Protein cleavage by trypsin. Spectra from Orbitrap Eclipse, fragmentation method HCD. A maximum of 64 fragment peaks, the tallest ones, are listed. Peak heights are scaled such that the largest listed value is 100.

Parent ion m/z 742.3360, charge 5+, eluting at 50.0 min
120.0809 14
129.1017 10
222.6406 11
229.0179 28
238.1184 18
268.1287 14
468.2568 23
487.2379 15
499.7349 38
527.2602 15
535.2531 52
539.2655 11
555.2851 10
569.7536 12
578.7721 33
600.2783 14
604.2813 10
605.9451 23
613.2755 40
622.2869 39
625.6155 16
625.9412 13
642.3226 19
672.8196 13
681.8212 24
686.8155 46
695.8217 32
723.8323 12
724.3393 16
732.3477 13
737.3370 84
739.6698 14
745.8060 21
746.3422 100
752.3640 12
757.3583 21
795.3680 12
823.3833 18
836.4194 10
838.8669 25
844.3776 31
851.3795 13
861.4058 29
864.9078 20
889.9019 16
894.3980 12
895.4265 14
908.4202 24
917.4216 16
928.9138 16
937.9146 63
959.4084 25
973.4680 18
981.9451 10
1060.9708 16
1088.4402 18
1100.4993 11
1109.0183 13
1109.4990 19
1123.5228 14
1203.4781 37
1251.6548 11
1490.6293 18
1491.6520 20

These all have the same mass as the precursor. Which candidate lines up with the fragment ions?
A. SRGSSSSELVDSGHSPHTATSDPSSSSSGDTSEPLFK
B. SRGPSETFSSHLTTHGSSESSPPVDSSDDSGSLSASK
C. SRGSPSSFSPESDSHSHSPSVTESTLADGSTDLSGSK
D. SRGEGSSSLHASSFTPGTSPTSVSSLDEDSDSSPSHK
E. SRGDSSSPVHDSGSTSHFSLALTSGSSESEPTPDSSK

Option: D; peptide: SRGEGSSSLHASSFTPGTSPTSVSSLDEDSDSSPSHK. Matching b and y ions: 2 for A, 1 for B, 0 for C, 24 for D and 0 for E.

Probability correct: 99%
Fragment matches:
* 120.0809 = imm. F
* 129.1017 = y1-H2O
* 468.2568 = y4
* 499.7349 = b10(2+)
* 535.2531 = b11(2+)
* 555.2851 = y5
* 578.7721 = b12(2+)
* 613.2755 = b13-H2O(2+)
* 622.2869 = b13(2+)
* 625.6155 = y18(3+)
* 642.3226 = y6
* 686.8155 = b14-H2O(2+)
* 695.8217 = b14(2+)
* 737.3370 = b15-H2O(2+)
* 739.6698 = y22(3+)
* 745.8060 = y14(2+)
* 746.3422 = b15(2+)
* 757.3583 = y7
* 823.3833 = b17(2+)
* 838.8669 = y16(2+)
* 844.3776 = y8
* 851.3795 = y25(3+)
* 861.4058 = b9
* 864.9078 = b18-H2O(2+)
* 908.4202 = b19-H2O(2+)
* 917.4216 = b19(2+)
* 928.9138 = y18-H2O(2+)
* 937.9146 = y18(2+)
* 959.4084 = y9
* 1088.4402 = y10
* 1203.4781 = y11
* 1490.6293 = y14